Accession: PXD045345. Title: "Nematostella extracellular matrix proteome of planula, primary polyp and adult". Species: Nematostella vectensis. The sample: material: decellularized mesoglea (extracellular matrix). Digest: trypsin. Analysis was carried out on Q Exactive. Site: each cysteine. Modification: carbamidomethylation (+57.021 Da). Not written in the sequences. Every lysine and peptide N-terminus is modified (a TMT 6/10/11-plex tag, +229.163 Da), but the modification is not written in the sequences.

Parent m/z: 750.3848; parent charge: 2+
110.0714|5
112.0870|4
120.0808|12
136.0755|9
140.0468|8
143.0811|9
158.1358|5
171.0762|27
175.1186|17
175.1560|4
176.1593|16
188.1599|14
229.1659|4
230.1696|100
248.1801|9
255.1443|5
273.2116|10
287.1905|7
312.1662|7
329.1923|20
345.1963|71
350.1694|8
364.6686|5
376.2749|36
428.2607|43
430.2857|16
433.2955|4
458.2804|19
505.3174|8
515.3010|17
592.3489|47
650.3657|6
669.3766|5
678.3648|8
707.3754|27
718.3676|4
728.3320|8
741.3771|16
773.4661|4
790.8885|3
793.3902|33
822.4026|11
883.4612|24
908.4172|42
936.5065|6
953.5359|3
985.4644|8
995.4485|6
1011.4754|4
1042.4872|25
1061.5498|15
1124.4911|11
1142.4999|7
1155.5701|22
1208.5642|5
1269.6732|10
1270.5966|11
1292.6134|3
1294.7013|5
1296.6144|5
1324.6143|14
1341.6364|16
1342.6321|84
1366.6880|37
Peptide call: DIGYDDSEK (99%)
Molecular formula: C59[13C]8H104N12[15N]2O24 | Calculated mass: 1498.7557 Da | Intensity explained: 51% | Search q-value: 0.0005 | Order not fixed by the main ion series: none
Fragment matches: [(230.1696, "intact tag"), (345.1963, "b1+"), (592.3489, "y3+"), (908.4172, "b6+"), (376.2749, "y1+"), (793.3902, "b5+"), (707.3754, "y4+"), (1042.4872, "y7+"), (1155.5701, "y8+"), (458.2804, "b2+"), (515.3010, "b3+"), (741.3771, "precursor-H2O++"), (430.2857, "a2+"), (822.4026, "y5+"), (1124.4911, "b8+"), (136.0755, "immonium Y"), (985.4644, "y6+"), (505.3174, "y2+"), (678.3648, "b4+"), (650.3657, "a4+"), (995.4485, "b7+")]